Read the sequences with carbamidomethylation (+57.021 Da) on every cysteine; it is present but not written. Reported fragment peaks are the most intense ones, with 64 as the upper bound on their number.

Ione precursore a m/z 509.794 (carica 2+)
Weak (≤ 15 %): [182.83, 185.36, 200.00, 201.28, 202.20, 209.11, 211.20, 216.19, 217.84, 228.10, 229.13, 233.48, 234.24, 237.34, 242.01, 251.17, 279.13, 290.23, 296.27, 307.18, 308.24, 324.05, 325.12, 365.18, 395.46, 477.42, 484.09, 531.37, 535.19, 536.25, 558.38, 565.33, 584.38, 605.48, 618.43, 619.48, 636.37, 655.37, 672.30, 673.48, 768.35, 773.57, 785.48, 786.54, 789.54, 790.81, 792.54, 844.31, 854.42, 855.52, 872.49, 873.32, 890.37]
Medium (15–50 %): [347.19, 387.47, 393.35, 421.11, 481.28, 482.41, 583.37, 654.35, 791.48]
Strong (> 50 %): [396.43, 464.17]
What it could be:
1. NIHAVHLSK (very strong)
Mods: none; Calculated monoisotopic mass: 1017.5720 Da; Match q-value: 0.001; From protein: Uncharacterized HTH-type transcriptional regulator YkvZ (ykvZ, O31690); Residues: 48-56; Order not fixed by the main ion series: N1-I2
Fragment annotation: a2 = 200.00; y2-H2O = 216.19; b2 = 228.10; y3 or b3-H2O = 347.19; b3 = 365.18; b7++ = 393.35; y7++ = 396.43; b5 = 535.19; b5 isotope = 536.25; y5-H2O = 565.33; y5 = 583.37; y5 isotope = 584.38; y6-H2O = 636.37; y6 = 654.35; y6 isotope = 655.37; b6 = 672.30; b7-NH3 = 768.35; b7 = 785.48; b7 isotope = 786.54; y7 = 791.48; y7 isotope = 792.54; b8-H2O = 854.42; b8 = 872.49; b8 isotope = 873.32

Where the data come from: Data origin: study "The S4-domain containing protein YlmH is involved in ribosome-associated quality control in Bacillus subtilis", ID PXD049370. The sample material stems from Bacillus subtilis subsp. subtilis str. 168. Experimental condition: strain: 168; material: cells; medium: LB; extract: anti-FLAG affinity pull-down, in-gel tryptic digest. Proteolytic enzyme: trypsin. Instrument = Q Exactive Plus. MS2 resolution: low (0.5 m/z tolerance).